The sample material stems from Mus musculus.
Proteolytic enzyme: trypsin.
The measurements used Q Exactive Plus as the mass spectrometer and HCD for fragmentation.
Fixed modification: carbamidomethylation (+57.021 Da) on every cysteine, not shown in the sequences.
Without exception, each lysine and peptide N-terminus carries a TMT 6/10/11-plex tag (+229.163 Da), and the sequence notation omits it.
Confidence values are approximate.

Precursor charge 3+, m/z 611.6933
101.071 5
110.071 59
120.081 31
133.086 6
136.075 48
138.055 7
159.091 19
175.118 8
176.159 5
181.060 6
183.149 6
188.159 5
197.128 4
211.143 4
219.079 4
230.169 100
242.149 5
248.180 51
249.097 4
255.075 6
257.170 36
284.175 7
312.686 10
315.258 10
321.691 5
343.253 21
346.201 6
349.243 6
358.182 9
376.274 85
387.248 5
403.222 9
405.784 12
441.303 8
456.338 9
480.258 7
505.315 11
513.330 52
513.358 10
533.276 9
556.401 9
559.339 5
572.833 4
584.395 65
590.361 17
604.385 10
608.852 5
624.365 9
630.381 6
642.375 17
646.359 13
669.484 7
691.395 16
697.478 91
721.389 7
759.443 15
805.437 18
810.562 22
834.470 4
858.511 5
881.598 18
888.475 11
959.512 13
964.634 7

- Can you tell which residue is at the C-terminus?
  It is lysine (K).

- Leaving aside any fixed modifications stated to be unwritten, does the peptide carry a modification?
  Yes, as follows: oxidation on M8.

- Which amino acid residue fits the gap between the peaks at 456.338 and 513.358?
  A difference of 57.020 is observed; it matches glycine (G), residue mass 57.021.

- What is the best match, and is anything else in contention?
  1. ILGALIAM[Oxidation]YEHK, 0.99

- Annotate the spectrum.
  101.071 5 n/a
110.071 59 immonium H
120.081 31 n/a
133.086 6 n/a
136.075 48 immonium Y
138.055 7 n/a
159.091 19 n/a
175.118 8 n/a
176.159 5 n/a
181.060 6 n/a
183.149 6 n/a
188.159 5 n/a
197.128 4 n/a
211.143 4 n/a
219.079 4 internal AM[Oxidation]
230.169 100 intact tag
242.149 5 internal LGA
248.180 51 n/a
249.097 4 n/a
255.075 6 n/a
257.170 36 y2^2
284.175 7 n/a
312.686 10 y3-H2O^2
315.258 10 a1
321.691 5 y3^2
343.253 21 b1
346.201 6 n/a
349.243 6 n/a
358.182 9 n/a
376.274 85 y1
387.248 5 n/a
403.222 9 y4^2
405.784 12 n/a
441.303 8 n/a
456.338 9 b2
480.258 7 n/a
505.315 11 n/a
513.330 52 y2
513.358 10 b3
533.276 9 n/a
556.401 9 a4
559.339 5 n/a
572.833 4 n/a
584.395 65 b4
590.361 17 parent-CH4SO^3
604.385 10 n/a
608.852 5 n/a
624.365 9 y3-H2O
630.381 6 n/a
642.375 17 y3
646.359 13 n/a
669.484 7 a5
691.395 16 n/a
697.478 91 b5
721.389 7 n/a
759.443 15 n/a
805.437 18 y4
810.562 22 b6
834.470 4 n/a
858.511 5 n/a
881.598 18 b7
888.475 11 y5-CH4SO
959.512 13 y6-CH4SO
964.634 7 b8-CH4SO